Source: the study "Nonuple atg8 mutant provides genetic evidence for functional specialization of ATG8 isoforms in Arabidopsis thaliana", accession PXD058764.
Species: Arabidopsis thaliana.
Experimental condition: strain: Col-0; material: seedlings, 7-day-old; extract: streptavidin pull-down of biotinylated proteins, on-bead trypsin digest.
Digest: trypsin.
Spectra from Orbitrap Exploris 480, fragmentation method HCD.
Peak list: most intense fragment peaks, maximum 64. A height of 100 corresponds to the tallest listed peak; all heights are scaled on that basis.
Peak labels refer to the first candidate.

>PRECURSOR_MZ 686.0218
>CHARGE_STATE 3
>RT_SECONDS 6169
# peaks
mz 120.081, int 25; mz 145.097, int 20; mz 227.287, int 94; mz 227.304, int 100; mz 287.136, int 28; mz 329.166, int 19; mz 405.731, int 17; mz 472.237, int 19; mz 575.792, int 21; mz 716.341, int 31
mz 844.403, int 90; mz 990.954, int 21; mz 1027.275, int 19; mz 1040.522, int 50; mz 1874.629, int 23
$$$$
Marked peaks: [(120.081, "Imm-F"), (145.097, "a2"), (287.136, "b3"), (472.237, "y9 2+"), (575.792, "y11-H2O 2+"), (716.341, "y6"), (844.403, "y8"), (1040.522, "y10")]
Top candidate: TANIIFLDQPVGAGFSYSR, 90%
PTMs: none
Elemental formula: C94H142N24O28
Monoisotopic mass: 2055.0425 Da
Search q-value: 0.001
Order taken from the database: T1-N3, I4-Q9, G12-A13, G14-R19